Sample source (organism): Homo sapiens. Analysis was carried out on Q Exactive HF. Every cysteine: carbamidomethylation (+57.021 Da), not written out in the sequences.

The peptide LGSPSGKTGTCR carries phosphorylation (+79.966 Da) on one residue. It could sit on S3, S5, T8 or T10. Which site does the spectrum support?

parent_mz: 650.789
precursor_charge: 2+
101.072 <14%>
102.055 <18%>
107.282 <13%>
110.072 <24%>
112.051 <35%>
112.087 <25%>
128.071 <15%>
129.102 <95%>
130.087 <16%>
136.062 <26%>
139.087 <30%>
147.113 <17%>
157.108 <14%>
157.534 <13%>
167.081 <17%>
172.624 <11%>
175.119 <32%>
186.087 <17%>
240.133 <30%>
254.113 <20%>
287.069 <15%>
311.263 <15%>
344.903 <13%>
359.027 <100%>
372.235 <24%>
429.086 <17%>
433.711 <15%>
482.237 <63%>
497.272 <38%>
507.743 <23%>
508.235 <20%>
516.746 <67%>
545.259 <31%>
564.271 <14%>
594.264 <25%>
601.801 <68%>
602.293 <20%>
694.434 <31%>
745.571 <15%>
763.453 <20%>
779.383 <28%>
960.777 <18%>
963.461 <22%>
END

The modification sits at S3, so the peptide is LGS[Phospho]PSGKTGTCR. The ion evidence from y8^2 at 433.711, y9^2 at 482.237 and y9 at 963.461 matches a modified S3 and not a modification on S5. What is seen for y9^2 at 482.237, y7 at 779.383 and y9 at 963.461 fits S3 and does not fit T8. A modification at S3 accounts for y9^2 at 482.237, y7 at 779.383 and y9 at 963.461, whereas one at T10 does not.

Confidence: confident
Fragment matches:
112.087 immonium R-NH3
157.108 y1-H2O
175.119 y1
240.133 b3-H3PO4
433.711 y8^2
482.237 y9^2
516.746 y10-H3PO4^2
545.259 y11-H3PO4^2
594.264 y5
601.801 precursor-H3PO4^2
602.293 precursor-H3PO4^2+i
779.383 y7
963.461 y9